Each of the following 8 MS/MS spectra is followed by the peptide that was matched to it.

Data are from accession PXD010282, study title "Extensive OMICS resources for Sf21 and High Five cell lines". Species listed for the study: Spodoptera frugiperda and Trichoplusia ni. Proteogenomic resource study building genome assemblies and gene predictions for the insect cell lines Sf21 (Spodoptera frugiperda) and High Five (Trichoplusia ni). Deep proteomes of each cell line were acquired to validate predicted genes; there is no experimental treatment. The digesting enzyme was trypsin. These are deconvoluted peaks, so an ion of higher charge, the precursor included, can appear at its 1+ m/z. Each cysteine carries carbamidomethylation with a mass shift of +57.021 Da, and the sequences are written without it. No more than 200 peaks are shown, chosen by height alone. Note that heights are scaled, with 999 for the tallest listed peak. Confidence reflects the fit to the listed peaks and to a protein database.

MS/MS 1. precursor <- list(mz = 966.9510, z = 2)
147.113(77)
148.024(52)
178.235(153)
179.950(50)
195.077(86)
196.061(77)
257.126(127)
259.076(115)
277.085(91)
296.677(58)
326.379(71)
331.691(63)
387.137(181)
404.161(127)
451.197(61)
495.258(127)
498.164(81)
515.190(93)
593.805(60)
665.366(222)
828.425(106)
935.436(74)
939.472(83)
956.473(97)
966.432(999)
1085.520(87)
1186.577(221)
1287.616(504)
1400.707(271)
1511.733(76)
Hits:
1. EM(+15.99)QQLTTEQYGINSFK	0.99
Precursor mass error: -3.1 ppm
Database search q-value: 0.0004
Organism: Trichoplusia ni
Peaks accounted for:
1287.616 y11
1400.707 y12
665.366 y6
1186.577 y10
387.137 b3-18
257.126 int. QQ
404.161 int. M(+15.99)QQ
495.258 y4
259.076 b2-18
828.425 y7
956.473 y8
515.190 b4-18
277.085 b2
1085.520 y9
939.472 y8-17
147.113 y1
1511.733 y13-17

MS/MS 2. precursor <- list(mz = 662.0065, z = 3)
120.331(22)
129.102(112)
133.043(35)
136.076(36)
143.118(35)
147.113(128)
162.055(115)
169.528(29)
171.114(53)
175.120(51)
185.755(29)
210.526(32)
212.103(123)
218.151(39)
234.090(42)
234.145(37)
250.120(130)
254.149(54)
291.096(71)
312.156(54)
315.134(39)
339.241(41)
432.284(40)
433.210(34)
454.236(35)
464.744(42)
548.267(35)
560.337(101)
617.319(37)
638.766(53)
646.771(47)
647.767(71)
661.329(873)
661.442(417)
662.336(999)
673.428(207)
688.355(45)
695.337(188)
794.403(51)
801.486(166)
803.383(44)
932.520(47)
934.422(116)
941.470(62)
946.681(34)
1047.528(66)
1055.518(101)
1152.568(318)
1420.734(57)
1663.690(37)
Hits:
1. IGTIYEGTSNM(+15.99)QLQTIAK	0.90
Precursor mass error: -0.3 ppm
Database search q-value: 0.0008
Peaks accounted for:
673.428 y6
801.486 y7
147.113 y1
129.102 y1-18
560.337 y5
254.149 b3-18
171.114 b2
432.284 y4
218.151 y2
617.319 y11-17(2+)
136.076 imm. Y
143.118 a2

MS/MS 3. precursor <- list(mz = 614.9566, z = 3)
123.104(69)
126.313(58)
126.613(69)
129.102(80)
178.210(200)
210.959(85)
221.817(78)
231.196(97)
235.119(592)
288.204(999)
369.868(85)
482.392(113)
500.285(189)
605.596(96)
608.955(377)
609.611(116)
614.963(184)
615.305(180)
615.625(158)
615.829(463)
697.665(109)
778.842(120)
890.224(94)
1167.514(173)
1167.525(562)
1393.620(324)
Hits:
1. HPSKPEPSGECHPDLR	0.90
Precursor mass error: +0.0 ppm
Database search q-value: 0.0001
Peaks accounted for:
288.204 y2
235.119 b2
1167.525 y10
608.955 p-18(3+)
1393.620 y12
500.285 y4
614.963 p(3+)

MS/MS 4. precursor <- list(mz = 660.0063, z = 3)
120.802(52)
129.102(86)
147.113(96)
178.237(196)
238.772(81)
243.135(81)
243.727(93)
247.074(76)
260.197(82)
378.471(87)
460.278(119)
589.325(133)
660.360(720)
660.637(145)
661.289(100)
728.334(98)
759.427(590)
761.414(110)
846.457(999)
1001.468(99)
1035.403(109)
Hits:
1. EMEEKVATTLSGLEAELK	0.90
Precursor mass error: -0.3 ppm
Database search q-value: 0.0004
Organism: Trichoplusia ni
Peaks accounted for:
846.457 y8
759.427 y7
589.325 y5
460.278 y4
1001.468 b9-18
728.334 b6-18
147.113 y1
129.102 y1-18
260.197 y2
243.135 int. LE

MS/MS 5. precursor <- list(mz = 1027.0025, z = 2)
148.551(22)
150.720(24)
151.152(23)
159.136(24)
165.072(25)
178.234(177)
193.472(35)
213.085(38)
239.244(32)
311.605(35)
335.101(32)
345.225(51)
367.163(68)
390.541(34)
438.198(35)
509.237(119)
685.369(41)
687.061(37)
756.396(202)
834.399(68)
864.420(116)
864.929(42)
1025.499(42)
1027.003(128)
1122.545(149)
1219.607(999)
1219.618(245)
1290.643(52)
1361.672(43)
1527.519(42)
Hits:
1. LPDPGPDAAPPGPDAPAGDAVR	0.90
Precursor mass error: -0.4 ppm
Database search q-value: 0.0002
Peaks accounted for:
1219.607 y13
756.396 y8
1122.545 y12
1027.003 p(2+)
509.237 int. PGPDAA
864.420 y19(2+)
367.163 int. PDPG
834.399 b9
1290.643 y14
345.225 y3
1361.672 y15
864.929 y19(2+) isotope
685.369 y7
213.085 int. PD
438.198 int. PGPDA

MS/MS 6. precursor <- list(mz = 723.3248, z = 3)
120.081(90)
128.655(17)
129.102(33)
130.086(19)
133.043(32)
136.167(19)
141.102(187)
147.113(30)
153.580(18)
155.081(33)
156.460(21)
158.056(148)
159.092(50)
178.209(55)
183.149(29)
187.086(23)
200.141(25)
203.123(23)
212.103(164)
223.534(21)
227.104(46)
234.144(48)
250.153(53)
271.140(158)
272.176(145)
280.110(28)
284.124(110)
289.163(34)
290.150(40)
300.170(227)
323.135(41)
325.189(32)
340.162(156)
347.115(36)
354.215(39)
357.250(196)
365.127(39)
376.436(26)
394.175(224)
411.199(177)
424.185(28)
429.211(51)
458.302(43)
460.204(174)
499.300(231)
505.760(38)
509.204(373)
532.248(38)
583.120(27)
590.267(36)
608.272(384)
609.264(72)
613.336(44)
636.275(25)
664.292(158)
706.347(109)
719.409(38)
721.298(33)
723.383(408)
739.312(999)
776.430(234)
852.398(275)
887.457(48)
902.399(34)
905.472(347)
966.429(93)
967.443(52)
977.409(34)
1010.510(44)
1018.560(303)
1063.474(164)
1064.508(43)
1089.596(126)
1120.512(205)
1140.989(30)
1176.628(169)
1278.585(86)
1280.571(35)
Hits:
1. IWCFGPEGTGPNIMVDCSK	0.99
Precursor mass error: -0.5 ppm
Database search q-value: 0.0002
Peaks accounted for:
739.312 y6
608.272 y5
509.204 y4
852.398 y7
300.170 b2
394.175 y3
1120.512 y10
460.204 b3
212.103 int. PN
664.292 b5
272.176 a2
284.124 int. GPE
966.429 y8
120.081 imm. F
1278.585 y12
159.092 imm. W
234.144 y2
227.104 int. PE
365.127 int. CFG
532.248 y9(2+)
590.267 y5-18
347.115 int. WC
155.081 int. GP
129.102 y1-18
721.298 y6-18
325.189 int. PNI
133.043 imm. C(cam)
147.113 y1
130.086 y1-17

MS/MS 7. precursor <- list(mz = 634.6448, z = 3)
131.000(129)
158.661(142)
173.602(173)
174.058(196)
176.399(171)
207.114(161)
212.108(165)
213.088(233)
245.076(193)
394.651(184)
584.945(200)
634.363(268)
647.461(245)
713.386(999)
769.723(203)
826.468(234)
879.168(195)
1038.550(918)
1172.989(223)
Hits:
1. (+42.01)-MEDLSFVPDLPSGPLDK	0.90
Precursor mass error: -0.1 ppm
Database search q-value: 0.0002
Peaks accounted for:
713.386 y7
1038.550 y10
826.468 y8
213.088 int. PD
174.058 b1
245.076 int. ED

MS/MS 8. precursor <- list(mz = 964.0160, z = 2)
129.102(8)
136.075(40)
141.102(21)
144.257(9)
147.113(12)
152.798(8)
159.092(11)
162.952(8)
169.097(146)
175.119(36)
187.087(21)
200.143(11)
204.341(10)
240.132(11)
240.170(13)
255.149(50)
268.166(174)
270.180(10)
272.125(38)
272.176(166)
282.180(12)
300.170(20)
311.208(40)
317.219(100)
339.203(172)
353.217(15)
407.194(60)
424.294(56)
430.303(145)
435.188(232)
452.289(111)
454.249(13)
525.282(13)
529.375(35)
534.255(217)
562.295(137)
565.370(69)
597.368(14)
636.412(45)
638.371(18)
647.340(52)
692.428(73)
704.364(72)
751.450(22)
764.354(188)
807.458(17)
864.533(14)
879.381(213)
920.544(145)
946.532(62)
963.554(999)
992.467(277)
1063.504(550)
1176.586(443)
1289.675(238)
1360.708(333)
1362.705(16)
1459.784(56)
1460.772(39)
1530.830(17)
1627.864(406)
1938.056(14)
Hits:
1. WIPAVALLALDSDSQTAR	0.99
Precursor mass error: -1.9 ppm
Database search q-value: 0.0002
Organism: Trichoplusia ni
Peaks accounted for:
1063.504 y10
1176.586 y11
1627.864 y16
1360.708 y13
992.467 y9
1289.675 y12
879.381 y8
764.354 y7
268.166 int. PAV
339.203 int. PAVA
272.176 a2
169.097 int. PA
562.295 y5
452.289 int. PAVAL
565.370 int. PAVALL
1459.784 y14
175.119 y1
751.450 b7
141.102 int. PA-28
300.170 b2
638.371 b6
864.533 b8
282.180 int. IPA
159.092 imm. W